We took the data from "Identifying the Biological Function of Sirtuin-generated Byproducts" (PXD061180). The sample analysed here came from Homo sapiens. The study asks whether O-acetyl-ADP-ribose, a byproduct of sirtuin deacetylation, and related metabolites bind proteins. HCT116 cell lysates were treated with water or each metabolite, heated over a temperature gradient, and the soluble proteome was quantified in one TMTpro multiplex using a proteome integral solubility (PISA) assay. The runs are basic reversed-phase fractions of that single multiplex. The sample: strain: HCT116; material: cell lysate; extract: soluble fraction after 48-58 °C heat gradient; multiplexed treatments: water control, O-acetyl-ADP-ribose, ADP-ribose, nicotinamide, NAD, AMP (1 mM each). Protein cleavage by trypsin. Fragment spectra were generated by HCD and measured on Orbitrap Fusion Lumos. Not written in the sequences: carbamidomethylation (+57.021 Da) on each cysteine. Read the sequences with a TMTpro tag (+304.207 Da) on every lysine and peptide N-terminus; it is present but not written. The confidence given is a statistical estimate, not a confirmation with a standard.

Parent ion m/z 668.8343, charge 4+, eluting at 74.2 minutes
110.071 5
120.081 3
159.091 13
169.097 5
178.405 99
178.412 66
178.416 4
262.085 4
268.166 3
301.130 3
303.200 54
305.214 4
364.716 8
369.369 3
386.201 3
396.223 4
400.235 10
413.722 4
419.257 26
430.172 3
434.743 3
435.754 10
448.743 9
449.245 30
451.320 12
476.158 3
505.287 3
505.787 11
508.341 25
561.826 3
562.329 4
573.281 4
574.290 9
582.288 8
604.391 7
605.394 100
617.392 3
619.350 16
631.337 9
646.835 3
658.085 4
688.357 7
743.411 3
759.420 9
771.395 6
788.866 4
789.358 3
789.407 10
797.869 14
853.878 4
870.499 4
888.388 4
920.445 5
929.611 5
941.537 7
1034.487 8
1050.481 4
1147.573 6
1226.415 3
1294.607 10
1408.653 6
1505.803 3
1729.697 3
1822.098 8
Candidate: NPDGTMNLM(+15.99)NWECAIPGK
Confidence in the match: high
Mods: oxidation on M9 | Chemical formula: C102[13C]14H184N26[15N]4O35S3 | Calculated mass: 2671.3054 Da | Precursor mass error: +1.0 ppm | Share of listed intensity explained: 43% | Bonds covered: 12 of 17 | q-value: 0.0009 | Species: Homo sapiens | Residues whose order the peaks leave open: P2-D3, W11-I15
Assignments:
605.394: y3
303.200: y3^2
419.257: b1
508.341: y2
159.091: W immonium
451.320: y1
1294.607: b9
789.407: b5
631.337: b3
1034.487: b7
688.357: b4
1408.653: b10
1147.573: b8
771.395: b5-18
920.445: b6
305.214: whole tag
262.085: int M(+15.99)N
476.158: int WEC
301.130: int NW
268.166: int IPG
430.172: int NWE